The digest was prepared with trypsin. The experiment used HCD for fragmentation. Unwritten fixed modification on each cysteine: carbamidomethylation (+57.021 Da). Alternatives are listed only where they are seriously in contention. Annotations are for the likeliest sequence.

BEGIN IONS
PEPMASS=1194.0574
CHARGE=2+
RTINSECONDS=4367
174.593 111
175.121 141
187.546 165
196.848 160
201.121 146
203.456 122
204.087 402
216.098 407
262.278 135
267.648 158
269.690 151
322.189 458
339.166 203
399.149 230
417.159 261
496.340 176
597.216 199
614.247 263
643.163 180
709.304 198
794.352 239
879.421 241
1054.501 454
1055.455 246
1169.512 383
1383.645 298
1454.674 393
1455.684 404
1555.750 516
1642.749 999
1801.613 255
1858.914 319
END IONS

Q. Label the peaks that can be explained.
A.
175.12,y1
322.19,y2
794.35,y6
1054.50,y8
1169.51,y9
1383.65,y11
1454.67,y12
1555.75,y13
1642.75,y14
216.10,b2
614.25,b6-H2O
1455.68,y12 M+1

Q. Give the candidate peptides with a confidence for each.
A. NTEGETISTATLDIFQNDDFR
Confidence: almost certain, 99%
Also possible: nothing close

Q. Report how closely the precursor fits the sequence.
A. The m/z calculates to 1194.0535, so the error is +3.3 ppm.